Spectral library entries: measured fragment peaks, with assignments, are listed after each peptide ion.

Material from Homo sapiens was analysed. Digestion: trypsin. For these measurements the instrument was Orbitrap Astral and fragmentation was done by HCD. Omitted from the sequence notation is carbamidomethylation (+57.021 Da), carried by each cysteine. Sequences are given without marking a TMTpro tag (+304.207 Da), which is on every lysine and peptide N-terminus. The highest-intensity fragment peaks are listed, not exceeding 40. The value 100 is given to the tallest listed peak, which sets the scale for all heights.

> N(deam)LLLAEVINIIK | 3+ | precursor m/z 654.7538
120.082 16
140.094 12
228.133 16
230.169 29
233.179 23
285.085 17
323.706 29
331.159 15
341.219 15 int INI
369.704 18
378.207 15
418.303 14
420.241 25 b1
447.255 25
451.321 100 y1
525.694 38
563.406 19
564.404 67 y2
579.257 26
591.376 16
646.409 56 b3
661.385 15
676.479 14
687.315 24
690.872 15
700.432 15
707.439 21
739.328 31
752.474 15
759.497 44 b4
779.376 12
785.430 22
830.527 23 b5
949.463 31
959.577 83 b6
1038.280 30
1038.576 58
1058.632 29 b7
1074.581 22
1199.149 26
Match confidence: almost certain

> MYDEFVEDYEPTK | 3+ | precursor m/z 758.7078
120.080 63 imm F
136.076 51 imm Y
171.114 13
230.171 15
251.100 17
323.223 12
388.290 13
436.254 23 b1
451.320 42 y1
548.370 37
552.365 18 y2
599.321 18 b2
603.834 13
604.345 38
605.333 15
632.393 25 y3-NH3
639.864 19
649.418 100 y3
653.361 14
653.864 17
689.183 22
697.414 14
714.346 24 b3
731.460 15
753.036 24 prec-NH3³⁺
756.258 19
756.432 18
813.354 20
826.797 13
843.387 59 b4
893.472 17
919.521 17
952.459 12
962.452 13
990.453 48 b5
1027.201 12
1070.189 17
1125.286 15
1208.885 25
1333.598 13 b8
Match confidence: almost certain

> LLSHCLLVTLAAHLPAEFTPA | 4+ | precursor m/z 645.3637
110.071 30 imm H
120.080 26 imm F
169.097 11 y2-H2O
187.107 100 y2
369.234 8 b4-H2O²⁺
378.238 10 b4²⁺
411.202 7
412.749 19
417.211 10 y4-H2O
444.258 16
451.319 6
458.255 40 b5²⁺
514.797 42 b6²⁺
531.381 11 b2
546.363 9
571.335 24 b7²⁺
571.827 5
612.919 5
618.411 8 b3
620.871 29 b8²⁺
662.390 43 b9-H2O²⁺
671.398 20 b9²⁺
672.734 10
684.389 13
688.416 5
718.943 10 b10-H2O²⁺
751.387 14
755.477 6 b4
763.460 7 b11²⁺
798.115 9 b19³⁺
798.979 7 b12²⁺
893.148 13
905.643 7
924.046 11 b14²⁺
924.883 11
958.560 6
1003.712 11
1072.607 7 b17²⁺
1075.685 11
1597.950 6
Match confidence: almost certain